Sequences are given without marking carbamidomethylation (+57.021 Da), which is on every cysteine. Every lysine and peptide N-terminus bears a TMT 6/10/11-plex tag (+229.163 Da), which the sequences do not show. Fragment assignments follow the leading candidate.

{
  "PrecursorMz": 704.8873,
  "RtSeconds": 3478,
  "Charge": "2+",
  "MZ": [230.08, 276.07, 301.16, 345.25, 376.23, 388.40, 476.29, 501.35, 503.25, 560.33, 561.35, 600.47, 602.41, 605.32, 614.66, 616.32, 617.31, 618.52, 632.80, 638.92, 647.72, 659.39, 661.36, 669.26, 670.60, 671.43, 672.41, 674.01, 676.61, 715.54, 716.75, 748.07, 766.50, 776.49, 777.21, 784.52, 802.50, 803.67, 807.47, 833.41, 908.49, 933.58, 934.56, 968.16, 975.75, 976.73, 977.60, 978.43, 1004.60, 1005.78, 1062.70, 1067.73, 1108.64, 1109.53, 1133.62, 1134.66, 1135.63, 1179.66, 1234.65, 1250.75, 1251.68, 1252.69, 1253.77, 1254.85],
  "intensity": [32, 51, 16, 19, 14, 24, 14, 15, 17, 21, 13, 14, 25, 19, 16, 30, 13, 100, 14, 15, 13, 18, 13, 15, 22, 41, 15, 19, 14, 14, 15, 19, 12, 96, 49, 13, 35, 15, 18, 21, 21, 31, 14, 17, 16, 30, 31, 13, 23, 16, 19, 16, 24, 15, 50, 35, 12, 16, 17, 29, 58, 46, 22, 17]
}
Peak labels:
  276.07 y2
  301.16 b1
  388.40 b2
  476.29 y4
  501.35 b3
  602.41 b4
  671.43 b5-H2O
  672.41 b5-H2O iso1
  784.52 b6-H2O
  802.50 b6
  803.67 b6 iso1
  807.47 y7
  908.49 y8
  933.58 b7
  934.56 b7 iso1
  1004.60 b8
  1005.78 b8 iso1
  1108.64 y10
  1109.53 y10 iso1
  1133.62 b9
  1134.66 b9 iso1
  1234.65 b10
Leading candidate: ASLTSLMAETR
Confidence in the match: almost certain
Chemical formula: C56[13C]4H106N15[15N]O20S | Calculated monoisotopic mass: 1407.7595 Da | Mass error: +0.4 ppm | Matched intensity: 34% | Cleavages seen: 9 of 10 | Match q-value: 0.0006 | Taxon: Pelagomonas calceolata | Residues the ladder does not order: S5-L6

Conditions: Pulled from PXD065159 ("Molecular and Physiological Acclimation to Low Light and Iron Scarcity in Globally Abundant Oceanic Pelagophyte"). The sample originates from Pelagomonas calceolata. Conditions of this sample: strain: CCMP1756; material: cells; medium: Aquil synthetic seawater; mixed conditions: iron replete, deplete and resupply at high and low light, day and night, plus pooled reference; fraction: 4. The protein sample was treated with trypsin for digestion. Instrument: LTQ Orbitrap Velos (fragmentation by CID). MS2 resolution: low (0.5 m/z tolerance).